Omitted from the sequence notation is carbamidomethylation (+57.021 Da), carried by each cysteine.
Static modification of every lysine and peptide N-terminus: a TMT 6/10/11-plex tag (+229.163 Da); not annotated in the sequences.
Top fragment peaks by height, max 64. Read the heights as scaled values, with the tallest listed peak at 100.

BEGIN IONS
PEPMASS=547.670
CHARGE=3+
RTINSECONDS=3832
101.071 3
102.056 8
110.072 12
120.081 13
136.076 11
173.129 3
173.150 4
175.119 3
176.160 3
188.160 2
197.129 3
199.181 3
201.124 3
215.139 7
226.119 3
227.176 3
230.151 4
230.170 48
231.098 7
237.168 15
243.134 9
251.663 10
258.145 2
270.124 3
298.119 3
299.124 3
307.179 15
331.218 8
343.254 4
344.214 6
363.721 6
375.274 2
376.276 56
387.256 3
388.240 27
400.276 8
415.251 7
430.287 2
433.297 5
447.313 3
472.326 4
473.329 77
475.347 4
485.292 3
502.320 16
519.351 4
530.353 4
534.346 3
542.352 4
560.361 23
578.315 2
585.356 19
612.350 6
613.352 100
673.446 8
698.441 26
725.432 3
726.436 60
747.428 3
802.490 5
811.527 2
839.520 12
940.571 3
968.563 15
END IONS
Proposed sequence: TGPQLLELSPK
Confidence: 0.90
PTMs: only the fixed ones; Molecular formula: C69[13C]8H131N15[15N]2O21; Calculated mass: 1639.9915 Da; Bond coverage: 10 of 10; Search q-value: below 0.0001; Protein match: Dystonin (Dst, Q91ZU6); Observed mass: 1639.988 Da
Marked peaks: 376.276 (y1), 473.329 (y2), 237.168 (y2++), 560.361 (y3), 673.446 (y4), 802.490 (y5), 331.218 (b1), 388.240 (b2), 485.292 (b3), 613.352 (b4), 726.436 (b5), 839.520 (b6), 968.563 (b7), 542.352 (y3-H2O), 585.356 (a4), 698.441 (a5), 811.527 (a6), 940.571 (a7), 173.129 (internal LS-CO), 199.181 (internal LL-CO), 201.124 (internal LS), 215.139 (internal LE-CO), 226.119 (internal PQ), 227.176 (internal LL), 243.134 (internal LE), 101.071 (immonium Q), 102.056 (immonium E), 230.170 (tag ion)

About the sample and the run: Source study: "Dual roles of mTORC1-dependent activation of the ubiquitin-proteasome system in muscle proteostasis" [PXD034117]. Source organism: Mus musculus. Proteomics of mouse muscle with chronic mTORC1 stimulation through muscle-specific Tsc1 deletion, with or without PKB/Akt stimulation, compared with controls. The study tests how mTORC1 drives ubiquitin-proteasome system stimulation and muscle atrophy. Recorded for this sample: material: skeletal muscle. The peptides come from proteins digested with trypsin. The spectra were recorded on Q Exactive HF.